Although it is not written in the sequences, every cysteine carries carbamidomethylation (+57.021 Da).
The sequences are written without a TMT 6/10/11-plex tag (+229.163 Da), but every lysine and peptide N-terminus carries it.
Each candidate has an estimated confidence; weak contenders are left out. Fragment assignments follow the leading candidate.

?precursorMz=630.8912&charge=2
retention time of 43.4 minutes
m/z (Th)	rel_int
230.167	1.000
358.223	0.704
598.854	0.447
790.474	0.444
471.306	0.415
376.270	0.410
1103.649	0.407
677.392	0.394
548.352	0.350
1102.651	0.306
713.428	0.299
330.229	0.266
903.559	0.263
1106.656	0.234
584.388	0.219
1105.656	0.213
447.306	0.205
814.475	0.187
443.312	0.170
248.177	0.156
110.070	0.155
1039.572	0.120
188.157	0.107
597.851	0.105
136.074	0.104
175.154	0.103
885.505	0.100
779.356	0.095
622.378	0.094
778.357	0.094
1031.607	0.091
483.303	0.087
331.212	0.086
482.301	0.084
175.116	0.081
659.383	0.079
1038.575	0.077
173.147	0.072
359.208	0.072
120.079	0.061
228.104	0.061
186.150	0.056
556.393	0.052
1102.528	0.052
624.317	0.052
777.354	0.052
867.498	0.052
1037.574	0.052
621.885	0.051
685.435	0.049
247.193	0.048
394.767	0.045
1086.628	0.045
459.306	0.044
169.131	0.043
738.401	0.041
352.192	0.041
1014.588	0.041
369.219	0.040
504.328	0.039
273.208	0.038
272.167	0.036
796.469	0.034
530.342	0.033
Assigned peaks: 230.167 = intact tag; 330.229 = a1; 358.223 = b1; 376.270 = y1; 443.312 = a2; 447.306 = y2; 471.306 = b2; 530.342 = y3-H2O; 548.352 = y3; 556.393 = a3; 584.388 = b3; 621.885 = p-H2O++; 622.378 = p-NH3++; 659.383 = y4-H2O; 677.392 = y4; 685.435 = a4; 713.428 = b4; 790.474 = y5; 796.469 = b5-H2O; 814.475 = b5; 867.498 = b6-H2O; 885.505 = b6; 903.559 = y6
Possible peptides:
- QIIETAK - 99%
Modifications: only the fixed ones | Calculated mass: 1259.7855 Da | Share of listed intensity explained: 58% | Backbone bonds with an ion: 6 of 6 | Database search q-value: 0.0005 | Source protein: SWI/SNF-related matrix-associated actin-dependent regulator of chromatin subfamily A member 2 (Smarca2, Q6DIC0) | Location: 681-687 | Taxon: Mus musculus | Neutral mass: 1259.768 Da

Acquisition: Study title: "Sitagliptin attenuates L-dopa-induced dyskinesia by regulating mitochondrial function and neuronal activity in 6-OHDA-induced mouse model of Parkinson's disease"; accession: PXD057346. Organism of origin: Mus musculus. The sample: run type: fraction series; material: striatum; mixed conditions: vehicle + L-dopa and sitagliptin + L-dopa; fraction: fraction 01. Digestion protease: trypsin. Instrument = Orbitrap Exploris 240; fragmentation = HCD.